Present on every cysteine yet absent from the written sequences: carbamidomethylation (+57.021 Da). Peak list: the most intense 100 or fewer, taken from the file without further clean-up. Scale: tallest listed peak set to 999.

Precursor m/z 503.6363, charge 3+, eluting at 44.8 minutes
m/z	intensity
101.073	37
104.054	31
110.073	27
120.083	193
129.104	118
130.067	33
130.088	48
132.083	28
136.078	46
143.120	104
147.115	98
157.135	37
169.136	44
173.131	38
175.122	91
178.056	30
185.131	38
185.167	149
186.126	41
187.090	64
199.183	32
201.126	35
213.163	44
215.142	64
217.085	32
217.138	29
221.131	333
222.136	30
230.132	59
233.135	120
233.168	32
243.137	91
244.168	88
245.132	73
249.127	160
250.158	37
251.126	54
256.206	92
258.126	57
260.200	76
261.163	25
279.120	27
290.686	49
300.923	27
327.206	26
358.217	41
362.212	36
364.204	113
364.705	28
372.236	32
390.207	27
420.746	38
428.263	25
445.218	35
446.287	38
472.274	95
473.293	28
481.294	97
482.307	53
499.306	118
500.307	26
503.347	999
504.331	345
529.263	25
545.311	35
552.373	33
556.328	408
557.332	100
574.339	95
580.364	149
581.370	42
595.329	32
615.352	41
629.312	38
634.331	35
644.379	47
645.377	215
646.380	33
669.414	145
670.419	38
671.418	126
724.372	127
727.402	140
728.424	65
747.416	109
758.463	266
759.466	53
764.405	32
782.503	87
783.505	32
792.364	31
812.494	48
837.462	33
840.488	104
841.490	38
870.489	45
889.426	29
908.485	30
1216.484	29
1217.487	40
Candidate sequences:
#1 RPINVM[Oxidation]LLGPQVR [almost certain, 99%]
PTMs: oxidation on M6; Chemical formula: C66H117N21O17S; Calculated monoisotopic mass: 1507.8657 Da; Precursor mass error: +14.1 ppm; Intensity explained: 25%; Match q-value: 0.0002; Measured neutral mass: 1507.887 Da; Order not shown by the fragments: R1-N4, P10-V12
Matched peaks:
101.073,imm Q
104.054,imm M
175.122,y1
250.158,y4^2+
290.686,b5^2+
327.206,internal INV
364.204,b6^2+
364.705,b6^2+ M+1
420.746,b7^2+
481.294,b4
499.306,y4
500.307,y4 M+1
552.373,a5
556.328,y5
557.332,y5 M+1
580.364,b5
581.370,b5 M+1
669.414,y6
670.419,y6 M+1
727.402,b6
782.503,y7
783.505,y7 M+1
812.494,a7
840.488,b7
841.490,b7 M+1
Likely also present: TFLAQSLAR/2 at m/z 503.79, with b2 249.127, b3 362.212, y5 574.339, y6 645.377, y7 758.463

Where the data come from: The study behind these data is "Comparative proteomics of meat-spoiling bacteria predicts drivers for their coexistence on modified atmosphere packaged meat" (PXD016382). The digesting enzyme was trypsin. Data were collected with HCD fragmentation on Q Exactive HF-X.